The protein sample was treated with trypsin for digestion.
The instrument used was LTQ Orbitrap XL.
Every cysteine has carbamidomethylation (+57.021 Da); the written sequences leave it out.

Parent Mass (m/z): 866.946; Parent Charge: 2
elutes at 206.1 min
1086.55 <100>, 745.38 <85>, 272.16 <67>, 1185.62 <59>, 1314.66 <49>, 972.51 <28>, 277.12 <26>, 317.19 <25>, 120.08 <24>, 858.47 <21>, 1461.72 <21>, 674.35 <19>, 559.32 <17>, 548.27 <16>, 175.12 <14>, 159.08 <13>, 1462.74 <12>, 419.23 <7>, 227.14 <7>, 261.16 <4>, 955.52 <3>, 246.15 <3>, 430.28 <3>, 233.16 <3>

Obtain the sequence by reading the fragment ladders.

From precursor m/z 866.946 and charge 2+, the neutral mass comes to 1731.877 Da.

y series (read from the C-terminus; start 19.018, water plus a proton):
y1 175.12: +156.10 = R
y2 246.15: +71.03 = A
y3 317.19: +71.04 = A
y4 430.28: +113.09 = L/I
y5 559.32: +129.04 = E
y6 674.35: +115.03 = D
y7 745.38: +71.03 = A
y8 858.47: +113.09 = L/I
y9 972.51: +114.04 = N
y10 1086.55: +114.04 = N
y11 1185.62: +99.07 = V
y12 1314.66: +129.04 = E
y13 1461.72: +147.06 = F
Last y ion to MH+: 271.16 = residues not identified by this step

With a proton (1.007) as the starting point, the b ladder from the N-terminus reads:
b2 159.08: +158.07 = a gap that may be A + S, or G + T (this step gives no order)
b3 272.16: +113.08 = L/I
b4 419.23: +147.07 = F
b5 548.27: +129.04 = E

That gives {158.07}LFEVNNLADELAAR; these steps do not settle the rest. Leu and Ile weigh the same, so both are written L.

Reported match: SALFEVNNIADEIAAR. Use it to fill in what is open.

SA accounts for the 158.07 gap (calc. 158.069).
The whole peptide comes to 1731.879 Da, against 1731.877 measured.

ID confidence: 99%
Explained peaks:
ion	m/z
y10	1086.55
y7	745.38
b3	272.16
y11	1185.62
y12	1314.66
y9	972.51
int(FE)	277.12
y3	317.19
imm F	120.08
y8	858.47
y13	1461.72
y6	674.35
y5	559.32
b5	548.27
y1	175.12
b2	159.08
b4	419.23
int(LF)	261.16
y2	246.15
y4	430.28
int(LF-CO)	233.16